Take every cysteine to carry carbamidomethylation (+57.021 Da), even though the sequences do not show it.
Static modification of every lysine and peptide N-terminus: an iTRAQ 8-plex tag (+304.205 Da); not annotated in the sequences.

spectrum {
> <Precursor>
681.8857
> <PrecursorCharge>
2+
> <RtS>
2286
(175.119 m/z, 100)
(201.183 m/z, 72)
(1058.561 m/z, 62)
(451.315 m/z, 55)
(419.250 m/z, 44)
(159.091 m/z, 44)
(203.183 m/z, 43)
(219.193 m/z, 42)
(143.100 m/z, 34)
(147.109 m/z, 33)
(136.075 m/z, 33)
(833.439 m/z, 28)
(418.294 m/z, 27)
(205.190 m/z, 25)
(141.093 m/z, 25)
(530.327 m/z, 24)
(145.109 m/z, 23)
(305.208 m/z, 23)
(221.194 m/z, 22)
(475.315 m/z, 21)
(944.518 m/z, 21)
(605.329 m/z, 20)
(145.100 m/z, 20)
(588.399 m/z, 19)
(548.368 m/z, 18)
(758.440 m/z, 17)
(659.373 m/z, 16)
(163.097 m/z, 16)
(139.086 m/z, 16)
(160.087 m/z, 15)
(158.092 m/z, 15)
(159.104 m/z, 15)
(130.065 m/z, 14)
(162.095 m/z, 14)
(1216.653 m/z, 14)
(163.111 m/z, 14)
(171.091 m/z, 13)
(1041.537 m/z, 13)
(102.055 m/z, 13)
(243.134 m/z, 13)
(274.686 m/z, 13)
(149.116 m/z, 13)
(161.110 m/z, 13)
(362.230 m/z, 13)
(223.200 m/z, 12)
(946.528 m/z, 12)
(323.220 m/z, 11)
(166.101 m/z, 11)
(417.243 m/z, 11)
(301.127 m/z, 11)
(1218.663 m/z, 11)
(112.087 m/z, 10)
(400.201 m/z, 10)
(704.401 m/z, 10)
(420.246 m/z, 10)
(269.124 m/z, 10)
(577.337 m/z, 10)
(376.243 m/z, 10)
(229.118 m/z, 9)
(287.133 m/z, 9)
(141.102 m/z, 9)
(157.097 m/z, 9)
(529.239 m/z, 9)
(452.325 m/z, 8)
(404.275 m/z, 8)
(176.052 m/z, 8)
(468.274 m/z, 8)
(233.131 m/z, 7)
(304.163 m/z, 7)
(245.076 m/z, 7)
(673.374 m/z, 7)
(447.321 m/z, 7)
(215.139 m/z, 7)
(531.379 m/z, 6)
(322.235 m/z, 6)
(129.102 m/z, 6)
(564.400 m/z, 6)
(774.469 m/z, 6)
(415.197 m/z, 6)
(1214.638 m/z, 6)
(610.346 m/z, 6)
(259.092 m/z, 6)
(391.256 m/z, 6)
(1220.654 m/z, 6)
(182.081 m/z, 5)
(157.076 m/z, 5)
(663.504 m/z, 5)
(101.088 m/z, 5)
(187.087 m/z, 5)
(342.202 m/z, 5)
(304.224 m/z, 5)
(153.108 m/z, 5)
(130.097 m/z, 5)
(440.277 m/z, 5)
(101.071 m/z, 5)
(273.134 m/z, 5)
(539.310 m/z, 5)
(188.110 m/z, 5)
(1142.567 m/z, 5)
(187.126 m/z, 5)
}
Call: NWVEILER (confident)
Molecular formula: C55[13C]7H99N16[15N]O17
Monoisotopic mass: 1361.7610 Da
Precursor error: -3.0 ppm
Share of listed intensity explained: 28%
Protein: Bicarbonate transport system ATP-binding protein (MAE_20010, B0JXJ6)
Protein positions: 593-600
Organism: Microcystis aeruginosa
Neutral mass: 1361.757 Da
Residues the ladder does not order: none
What each peak is:
102.06 → imm E
112.09 → imm R-NH3
158.09 → y1-NH3
159.09 → imm W
175.12 → y1
287.13 → y2-NH3
304.16 → y2
342.20 → int. VEI
391.26 → a1
415.20 → int. WVE
417.24 → y3
419.25 → b1
530.33 → y4
577.34 → a2
605.33 → b2
659.37 → y5
673.37 → prec-NH3^2
704.40 → b3
758.44 → y6
833.44 → b4
944.52 → y7
946.53 → b5

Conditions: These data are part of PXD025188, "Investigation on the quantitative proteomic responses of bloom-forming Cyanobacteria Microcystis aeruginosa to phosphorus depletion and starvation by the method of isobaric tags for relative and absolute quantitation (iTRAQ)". In terms of species, the sample is from Microcystis aeruginosa. Cells ground in liquid nitrogen, TCA/acetone precipitation, SDT lysis, FASP trypsin digestion, 8-plex iTRAQ labelling, pooled, SCX fractionation into 15 fractions, C18 nanoLC-MS/MS (60 min) on Q Exactive, positive mode, top-10 HCD. Digest: trypsin. MS/MS on Q Exactive HF, fragmentation by HCD.